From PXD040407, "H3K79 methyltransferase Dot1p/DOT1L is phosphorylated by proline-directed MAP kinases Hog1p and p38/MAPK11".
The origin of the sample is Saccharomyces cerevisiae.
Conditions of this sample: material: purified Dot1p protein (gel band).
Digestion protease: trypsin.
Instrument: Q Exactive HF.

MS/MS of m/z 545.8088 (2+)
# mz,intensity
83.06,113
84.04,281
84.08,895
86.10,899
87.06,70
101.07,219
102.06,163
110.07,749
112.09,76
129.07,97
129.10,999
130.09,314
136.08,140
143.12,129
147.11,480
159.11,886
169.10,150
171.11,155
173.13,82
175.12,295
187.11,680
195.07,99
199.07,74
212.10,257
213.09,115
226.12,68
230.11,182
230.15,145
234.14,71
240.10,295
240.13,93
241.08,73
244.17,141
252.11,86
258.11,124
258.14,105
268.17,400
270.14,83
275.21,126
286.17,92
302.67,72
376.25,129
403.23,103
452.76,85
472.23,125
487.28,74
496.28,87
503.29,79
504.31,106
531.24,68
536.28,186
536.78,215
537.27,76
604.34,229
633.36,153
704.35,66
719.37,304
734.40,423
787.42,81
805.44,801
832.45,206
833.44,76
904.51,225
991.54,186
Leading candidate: VSVATEQTKK
Reliability: 99%
Mods: none
Elemental formula: C46H83N13O17
Monoisotopic mass: 1089.6030 Da
Backbone bonds with an ion: 9 of 9
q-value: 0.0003
Stretches of unproven order: none
Peak labels: 129.10 y(1)-H2O, 84.08 immonium K-NH3, 159.11 a(2), 805.44 y(7), 187.11 b(2), 147.11 y(1), 734.40 y(6), 268.17 b(3)-H2O, 130.09 y(1)-NH3, 84.04 immonium E-H2O, 904.51 y(8), 101.07 immonium Q, 991.54 y(9), 102.06 immonium E, 633.36 y(5), 169.10 b(2)-H2O, 376.25 y(3), 275.21 y(2), 504.31 y(4), 258.14 internal SVA, 403.23 y(7) 2+, 240.13 internal SVA-H2O, 286.17 b(3), 496.28 y(9) 2+, 452.76 y(8) 2+, 787.42 y(7)-H2O